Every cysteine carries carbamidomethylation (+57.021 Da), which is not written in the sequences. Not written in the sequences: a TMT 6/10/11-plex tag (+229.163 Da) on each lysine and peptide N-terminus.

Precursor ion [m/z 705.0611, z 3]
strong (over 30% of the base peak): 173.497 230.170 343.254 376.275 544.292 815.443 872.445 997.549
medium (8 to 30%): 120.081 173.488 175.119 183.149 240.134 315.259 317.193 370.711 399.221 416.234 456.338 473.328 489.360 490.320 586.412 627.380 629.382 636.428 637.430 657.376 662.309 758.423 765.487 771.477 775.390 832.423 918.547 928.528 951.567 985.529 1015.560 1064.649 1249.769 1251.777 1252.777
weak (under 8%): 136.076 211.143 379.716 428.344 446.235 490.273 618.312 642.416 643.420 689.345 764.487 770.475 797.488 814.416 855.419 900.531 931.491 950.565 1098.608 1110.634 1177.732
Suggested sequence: ADQLTGLSLLPLSEEAAR
Probability correct: 0.99
Also possible: n/a
Mods: only the fixed ones
Theoretical neutral mass: 2112.1629 Da
Precursor error: -0.7 ppm
Bond coverage: 14 of 17
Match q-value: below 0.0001
Fragment ions: {"y1": 175.12, "cleaved tag": 230.17, "y3": 317.19, "b2": 416.23, "y4": 446.24, "b3": 544.29, "a4": 629.38, "b4": 657.38, "y6": 662.31, "b5": 758.42, "y7": 775.39, "b6": 815.44, "y8-NH3": 855.42, "y8": 872.45, "a7": 900.53, "b7": 928.53, "y9": 985.53, "b8-H2O": 997.55, "b8": 1015.56, "y10": 1098.61, "b9-H2O": 1110.63}

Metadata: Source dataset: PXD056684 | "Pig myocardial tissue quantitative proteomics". The sample analysed here came from Sus scrofa domesticus. Sample details: strain: Large White; material: myocardial tissue. Proteolytic enzyme: trypsin. Which instrument and fragmentation? Orbitrap Fusion and HCD.